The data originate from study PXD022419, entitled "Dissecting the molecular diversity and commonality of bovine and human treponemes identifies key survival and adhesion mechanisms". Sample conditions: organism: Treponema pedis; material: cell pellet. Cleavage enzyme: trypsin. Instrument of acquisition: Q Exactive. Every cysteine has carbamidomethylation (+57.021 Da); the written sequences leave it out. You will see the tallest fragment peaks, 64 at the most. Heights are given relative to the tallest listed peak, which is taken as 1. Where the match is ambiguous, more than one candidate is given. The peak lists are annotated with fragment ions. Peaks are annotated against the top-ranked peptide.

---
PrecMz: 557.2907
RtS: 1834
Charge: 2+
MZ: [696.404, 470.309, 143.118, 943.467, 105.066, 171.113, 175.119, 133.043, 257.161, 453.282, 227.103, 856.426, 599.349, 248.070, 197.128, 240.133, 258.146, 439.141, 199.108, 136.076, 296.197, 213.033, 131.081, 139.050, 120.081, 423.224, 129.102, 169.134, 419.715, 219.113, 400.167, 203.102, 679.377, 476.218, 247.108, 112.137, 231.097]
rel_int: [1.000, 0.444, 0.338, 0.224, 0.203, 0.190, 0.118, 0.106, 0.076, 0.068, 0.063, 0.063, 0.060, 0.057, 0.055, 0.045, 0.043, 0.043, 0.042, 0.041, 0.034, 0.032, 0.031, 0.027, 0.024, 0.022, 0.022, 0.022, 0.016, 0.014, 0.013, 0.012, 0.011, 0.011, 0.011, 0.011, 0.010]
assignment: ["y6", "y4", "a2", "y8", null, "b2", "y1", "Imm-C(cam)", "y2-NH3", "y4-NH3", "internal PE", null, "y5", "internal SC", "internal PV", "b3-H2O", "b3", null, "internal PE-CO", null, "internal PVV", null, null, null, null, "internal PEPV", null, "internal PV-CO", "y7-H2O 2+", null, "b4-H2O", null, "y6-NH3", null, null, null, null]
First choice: GLSCPEPVVR (99%)
Modifications: only the fixed ones; Cleavages seen: 6 of 9; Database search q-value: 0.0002